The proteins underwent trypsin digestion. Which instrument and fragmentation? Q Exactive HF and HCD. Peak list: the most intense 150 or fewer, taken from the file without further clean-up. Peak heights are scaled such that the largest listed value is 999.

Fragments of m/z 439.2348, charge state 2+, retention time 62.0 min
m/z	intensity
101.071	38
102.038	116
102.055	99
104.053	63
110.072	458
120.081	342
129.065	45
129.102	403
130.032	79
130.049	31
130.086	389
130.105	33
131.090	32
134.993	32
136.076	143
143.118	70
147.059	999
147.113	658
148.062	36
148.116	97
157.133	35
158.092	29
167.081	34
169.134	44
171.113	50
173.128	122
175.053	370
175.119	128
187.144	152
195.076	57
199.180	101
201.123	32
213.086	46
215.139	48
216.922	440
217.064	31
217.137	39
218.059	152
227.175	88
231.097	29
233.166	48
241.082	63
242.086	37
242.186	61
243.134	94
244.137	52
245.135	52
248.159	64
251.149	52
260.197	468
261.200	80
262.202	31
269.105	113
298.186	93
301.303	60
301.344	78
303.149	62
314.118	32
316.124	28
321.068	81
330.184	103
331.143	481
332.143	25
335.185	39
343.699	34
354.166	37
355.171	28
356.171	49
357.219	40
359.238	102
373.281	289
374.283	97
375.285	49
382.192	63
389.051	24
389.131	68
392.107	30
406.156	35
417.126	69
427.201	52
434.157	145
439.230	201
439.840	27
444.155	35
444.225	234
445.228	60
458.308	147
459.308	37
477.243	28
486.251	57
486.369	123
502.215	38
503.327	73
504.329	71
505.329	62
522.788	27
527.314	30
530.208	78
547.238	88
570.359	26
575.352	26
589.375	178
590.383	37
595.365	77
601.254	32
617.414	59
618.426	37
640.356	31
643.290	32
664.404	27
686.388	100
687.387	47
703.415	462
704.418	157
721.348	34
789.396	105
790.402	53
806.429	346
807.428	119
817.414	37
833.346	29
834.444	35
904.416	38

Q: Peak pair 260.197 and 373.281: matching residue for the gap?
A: Subtraction gives 113.084, which matches the residue mass of leucine or isoleucine (L/I) (113.084).

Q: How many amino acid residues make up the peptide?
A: 8 residues long.

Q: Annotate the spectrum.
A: 129.102 [y1-H2O] | 130.086 [y1-NH3] | 131.090 [y1-NH3 iso1] | 147.059 [a2] | 147.113 [y1] | 148.062 [a2 iso1] | 148.116 [y1 iso1] | 175.053 [b2] | 242.186 [y2-H2O] | 260.197 [y2] | 261.200 [y2 iso1] | 262.202 [y2 iso2] | 321.068 [internal CNC] | 330.184 [internal CLL] | 331.143 [internal NCL] | 332.143 [internal NCL iso1] | 343.699 [y6-NH3++] | 373.281 [y3] | 374.283 [y3 iso1] | 375.285 [y3 iso2] | 392.107 [b4] | 444.225 [internal NCLL] | 445.228 [internal NCLL iso1] | 486.369 [y4] | 589.375 [y5] | 590.383 [y5 iso1] | 601.254 [b6-NH3] | 686.388 [y6-NH3] | 687.387 [y6-NH3 iso1] | 703.415 [y6] | 704.418 [y6 iso1] | 789.396 [y7-NH3] | 790.402 [y7-NH3 iso1] | 806.429 [y7] | 807.428 [y7 iso1]

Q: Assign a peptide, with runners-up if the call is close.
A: ACNCLLLK
Probability correct: 0.99
Runners-up: none in contention

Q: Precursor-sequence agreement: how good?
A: By calculation the m/z is 439.2353, which means an error of -1.2 ppm.

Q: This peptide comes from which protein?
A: Gamma-enolase (Eno2, P17183), residues 336 to 343; the same sequence is also encoded elsewhere (other genes: 1).